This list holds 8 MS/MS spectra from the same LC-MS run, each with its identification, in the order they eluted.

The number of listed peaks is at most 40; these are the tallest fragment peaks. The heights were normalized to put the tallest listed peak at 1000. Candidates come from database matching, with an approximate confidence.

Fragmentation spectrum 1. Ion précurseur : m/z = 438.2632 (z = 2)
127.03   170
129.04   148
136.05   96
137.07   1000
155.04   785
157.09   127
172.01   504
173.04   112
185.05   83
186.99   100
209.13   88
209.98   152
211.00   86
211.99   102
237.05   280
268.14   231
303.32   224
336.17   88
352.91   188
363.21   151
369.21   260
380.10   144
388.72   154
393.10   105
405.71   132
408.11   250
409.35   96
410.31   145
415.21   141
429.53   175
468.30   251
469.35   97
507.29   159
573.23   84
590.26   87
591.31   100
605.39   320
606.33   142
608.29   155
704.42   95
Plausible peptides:
* GNVHVTLK[Label:13C(6)15N(2)] 99%
Labelled peaks:
137.07  y1-H2O
155.04  y1
172.01  b2
268.14  y2
303.32  y5++
369.21  y3
408.11  b4
468.30  y4
469.35  y4 isotope
507.29  b5
590.26  b6-H2O
605.39  y5
606.33  y5 isotope
608.29  b6
704.42  y6

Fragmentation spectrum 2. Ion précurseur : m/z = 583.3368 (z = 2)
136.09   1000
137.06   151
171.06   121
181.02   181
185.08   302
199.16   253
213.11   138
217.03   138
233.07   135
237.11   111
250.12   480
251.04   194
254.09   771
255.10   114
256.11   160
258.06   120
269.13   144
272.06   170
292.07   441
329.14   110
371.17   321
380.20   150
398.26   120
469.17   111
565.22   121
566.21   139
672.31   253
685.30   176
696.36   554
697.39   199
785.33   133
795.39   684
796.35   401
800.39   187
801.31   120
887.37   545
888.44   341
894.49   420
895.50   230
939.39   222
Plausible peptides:
* GTIVVINAENK[Label:13C(6)15N(2)] 99%
Labelled peaks:
254.09  b3-H2O
269.13  y2
272.06  b3
292.07  y5++
371.17  b4
380.20  y3-H2O
398.26  y3
469.17  y4
565.22  y5-H2O
566.21  y5-NH3
696.36  y6
697.39  b7
795.39  y7
796.35  y7 isotope
894.49  y8
895.50  y8 isotope

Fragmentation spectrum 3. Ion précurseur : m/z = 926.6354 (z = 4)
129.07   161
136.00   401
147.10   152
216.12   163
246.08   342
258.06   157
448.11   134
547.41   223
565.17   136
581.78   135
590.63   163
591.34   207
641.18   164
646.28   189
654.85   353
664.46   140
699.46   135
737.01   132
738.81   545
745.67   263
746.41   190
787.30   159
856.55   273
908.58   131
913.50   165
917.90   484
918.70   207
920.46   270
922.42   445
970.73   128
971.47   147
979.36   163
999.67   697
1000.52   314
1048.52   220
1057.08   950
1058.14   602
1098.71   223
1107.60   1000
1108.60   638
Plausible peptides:
* QESQDHDGVDSQYTN[Deamidated]GTQNDDSERFEAAESDVK at M+1 85%
Labelled peaks:
129.07  y1-H2O
136.00  Imm-Y
147.10  y1
246.08  y2
258.06  b2
448.11  y4
738.81  y20+++
745.67  b13++
856.55  y15++
920.46  y16++
970.73  y17++
979.36  b9-NH3
999.67  y18++
1057.08  y19++
1098.71  y20-H2O++
1107.60  y20++

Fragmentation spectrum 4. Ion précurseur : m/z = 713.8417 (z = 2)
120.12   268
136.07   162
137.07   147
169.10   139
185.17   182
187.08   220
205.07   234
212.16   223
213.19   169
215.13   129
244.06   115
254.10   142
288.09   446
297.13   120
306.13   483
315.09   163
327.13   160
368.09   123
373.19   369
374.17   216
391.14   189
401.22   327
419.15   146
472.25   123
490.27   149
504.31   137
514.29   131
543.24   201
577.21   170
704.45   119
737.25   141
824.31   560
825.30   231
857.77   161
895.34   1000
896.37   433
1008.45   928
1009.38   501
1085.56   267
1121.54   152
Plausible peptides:
* FGTILASC[Carbamidomethyl]SYDGK[Label:13C(6)15N(2)] 99%
Labelled peaks:
136.07  Imm-Y
187.08  b2-H2O
205.07  b2
212.16  y2
288.09  b3-H2O
306.13  b3
327.13  y3
391.14  a4
401.22  b4-H2O
419.15  b4
472.25  y4-H2O
490.27  y4
504.31  a5
514.29  b5-H2O
577.21  y5
737.25  y6
824.31  y7
825.30  y7 isotope
895.34  y8
896.37  y8 isotope
1008.45  y9
1009.38  y9 isotope
1121.54  y10

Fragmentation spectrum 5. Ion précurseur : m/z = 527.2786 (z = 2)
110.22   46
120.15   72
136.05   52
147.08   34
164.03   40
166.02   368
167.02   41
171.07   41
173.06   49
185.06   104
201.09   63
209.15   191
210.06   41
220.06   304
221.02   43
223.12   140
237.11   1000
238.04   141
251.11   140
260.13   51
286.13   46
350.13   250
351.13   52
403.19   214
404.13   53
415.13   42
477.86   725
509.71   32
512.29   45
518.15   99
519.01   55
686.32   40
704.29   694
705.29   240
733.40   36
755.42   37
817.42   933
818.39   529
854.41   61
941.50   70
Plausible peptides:
* VHIWDFAR[Label:13C(6)15N(4)] 99%
Labelled peaks:
120.15  Imm-F
185.06  y1
209.15  a2
237.11  b2
251.11  y4-H2O++ or y4-NH3++
350.13  b3
351.13  b3 isotope
403.19  y3
404.13  y3 isotope
477.86  y7++
686.32  y5-H2O
704.29  y5
705.29  y5 isotope
817.42  y6
818.39  y6 isotope

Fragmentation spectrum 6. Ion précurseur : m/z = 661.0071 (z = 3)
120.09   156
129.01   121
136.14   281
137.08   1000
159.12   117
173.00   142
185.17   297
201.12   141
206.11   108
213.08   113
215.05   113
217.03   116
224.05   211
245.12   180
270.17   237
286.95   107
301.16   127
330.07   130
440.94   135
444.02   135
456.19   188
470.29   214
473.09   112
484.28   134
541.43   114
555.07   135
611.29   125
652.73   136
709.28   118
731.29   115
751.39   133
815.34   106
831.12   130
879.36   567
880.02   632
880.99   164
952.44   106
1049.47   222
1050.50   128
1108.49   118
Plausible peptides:
* SK[Label:13C(6)15N(2)]PFIDHVMSFSIVDDK[Label:13C(6)15N(2)] 90%
Labelled peaks:
120.09  Imm-F
137.08  y1-H2O
206.11  b2-H2O
224.05  b2
270.17  y2
484.28  y4
815.34  b7-H2O
831.12  y14++
879.36  y15++
1049.47  y9
1050.50  y9 isotope

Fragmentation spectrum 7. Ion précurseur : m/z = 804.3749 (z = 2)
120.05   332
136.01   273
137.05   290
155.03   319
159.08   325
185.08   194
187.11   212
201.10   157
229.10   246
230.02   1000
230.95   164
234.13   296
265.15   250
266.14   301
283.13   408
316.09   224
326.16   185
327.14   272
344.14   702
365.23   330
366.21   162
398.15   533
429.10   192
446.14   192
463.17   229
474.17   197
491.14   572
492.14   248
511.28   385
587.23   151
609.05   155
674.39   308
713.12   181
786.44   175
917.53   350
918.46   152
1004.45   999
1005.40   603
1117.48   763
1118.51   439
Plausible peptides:
* DNNFLSNEYLDQK[Label:13C(6)15N(2)] 99%
Labelled peaks:
120.05  Imm-F
136.01  Imm-Y
137.05  y1-H2O
155.03  y1
230.02  b2
265.15  y2-H2O
266.14  y2-NH3
283.13  y2
316.09  a3
326.16  b3-H2O
327.14  b3-NH3
344.14  b3
398.15  y3
463.17  a4
474.17  b4-NH3
491.14  b4
492.14  b4 isotope
511.28  y4
587.23  b5-NH3
674.39  y5
917.53  y7
918.46  y7 isotope
1004.45  y8
1005.40  y8 isotope
1117.48  y9
1118.51  y9 isotope

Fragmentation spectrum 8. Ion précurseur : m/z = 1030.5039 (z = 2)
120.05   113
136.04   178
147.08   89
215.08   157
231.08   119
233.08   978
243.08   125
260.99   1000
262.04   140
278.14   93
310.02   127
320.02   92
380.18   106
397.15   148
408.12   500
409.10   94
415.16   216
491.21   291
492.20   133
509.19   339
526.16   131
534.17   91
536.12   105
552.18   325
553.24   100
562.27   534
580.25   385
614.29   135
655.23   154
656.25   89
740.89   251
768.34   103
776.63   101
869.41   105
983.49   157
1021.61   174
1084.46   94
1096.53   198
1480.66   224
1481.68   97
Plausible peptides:
* PYFTAPTWLNTIEESYK 99%
Labelled peaks:
120.05  Imm-F
136.04  Imm-Y
147.08  y1
233.08  a2
243.08  b2-H2O
260.99  b2
310.02  y2
380.18  a3
397.15  y3
408.12  b3
409.10  b3 isotope
491.21  b4-H2O
509.19  b4
526.16  y4
552.18  a5
562.27  b5-H2O
580.25  b5
655.23  y5
740.89  y12++
768.34  y6
776.63  y13++
869.41  y7
983.49  y8
1021.61  precursor-H2O++
1096.53  y9
1480.66  y12
1481.68  y12 isotope

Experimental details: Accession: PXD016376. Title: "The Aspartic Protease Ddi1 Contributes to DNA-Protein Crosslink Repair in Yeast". Biological source: Saccharomyces cerevisiae. Conditions of this sample: material: chromatin fraction. Protease for the digest: trypsin. Measured on Orbitrap Fusion (HCD). MS2 resolution: low (0.5 m/z tolerance).